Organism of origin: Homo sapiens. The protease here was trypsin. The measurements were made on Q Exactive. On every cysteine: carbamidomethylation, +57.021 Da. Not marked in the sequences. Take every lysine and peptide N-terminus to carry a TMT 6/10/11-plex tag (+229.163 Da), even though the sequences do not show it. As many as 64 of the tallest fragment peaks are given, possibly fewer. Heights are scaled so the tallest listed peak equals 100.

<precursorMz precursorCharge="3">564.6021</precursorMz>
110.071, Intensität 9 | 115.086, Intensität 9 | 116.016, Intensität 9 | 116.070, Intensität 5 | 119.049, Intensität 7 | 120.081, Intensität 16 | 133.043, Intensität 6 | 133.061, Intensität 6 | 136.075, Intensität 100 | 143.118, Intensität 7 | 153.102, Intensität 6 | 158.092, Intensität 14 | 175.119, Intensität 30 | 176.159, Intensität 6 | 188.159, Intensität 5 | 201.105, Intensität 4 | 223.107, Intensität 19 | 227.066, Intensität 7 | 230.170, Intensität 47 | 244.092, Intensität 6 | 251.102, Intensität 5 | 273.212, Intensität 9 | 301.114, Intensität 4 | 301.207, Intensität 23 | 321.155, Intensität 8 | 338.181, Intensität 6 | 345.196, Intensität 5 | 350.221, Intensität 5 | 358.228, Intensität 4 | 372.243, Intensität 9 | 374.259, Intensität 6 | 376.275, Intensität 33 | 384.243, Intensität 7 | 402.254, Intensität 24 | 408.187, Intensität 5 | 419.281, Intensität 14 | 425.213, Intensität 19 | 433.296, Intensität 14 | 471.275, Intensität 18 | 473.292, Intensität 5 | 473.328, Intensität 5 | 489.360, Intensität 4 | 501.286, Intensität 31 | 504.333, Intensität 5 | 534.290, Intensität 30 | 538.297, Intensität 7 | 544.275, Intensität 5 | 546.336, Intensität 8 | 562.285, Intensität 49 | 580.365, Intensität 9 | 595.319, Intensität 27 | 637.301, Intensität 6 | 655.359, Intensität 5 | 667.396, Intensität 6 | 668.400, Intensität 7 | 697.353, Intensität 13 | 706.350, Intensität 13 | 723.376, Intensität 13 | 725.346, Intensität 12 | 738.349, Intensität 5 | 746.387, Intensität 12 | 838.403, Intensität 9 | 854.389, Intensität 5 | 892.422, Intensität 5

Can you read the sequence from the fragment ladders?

Precursor neutral mass is 1690.784 Da (m/z 564.6021, charge state 3+).

y series, read from the C-terminus, beginning at water plus a proton (19.018):
y1 175.119: +156.101 = R
y2 338.181: +163.062 = Y
y3 425.213: +87.032 = S
y4 538.297: +113.084 = L/I
y5 595.319: +57.022 = G
y6 723.376: +128.057 = Q
y7 838.403: +115.027 = D
From the final y ion to the full peptide (MH+): 853.39 = a stretch of undetermined residues

b ladder (N-terminus first), start = proton (1.007):
b1 301.207: +300.200 = A with the terminal +229.16
b2 402.254: +101.047 = T
b3 562.285: +160.031 = C(+57.02)
b4 725.346: +163.061 = Y
b5 854.389: +129.043 = E

The peptide comes out as ATCYEDQGISYR, calculated mass 1690.782 Da. Note that the steps do not separate L from I.

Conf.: very strong, 99%
Marked peaks: y1 = 175.119; y2 = 338.181; y3 = 425.213; y4 = 538.297; y5 = 595.319; y6 = 723.376; y7 = 838.403; b1 = 301.207; b2 = 402.254; b3 = 562.285; b4 = 725.346; b5 = 854.389; y1-NH3 = 158.092; y2-NH3 = 321.155; y3-NH3 = 408.187; y6-NH3 = 706.350; b2-H2O = 384.243; b3-H2O = 544.275; a1 = 273.212; a2 = 374.259; a3 = 534.290; a4 = 697.353; int(SY-CO) = 223.107; int(DQ) = 244.092; int(SY) = 251.102; int(DQG) = 301.114; Imm-C(cam) = 133.043; Imm-Y = 136.075; intact tag = 230.170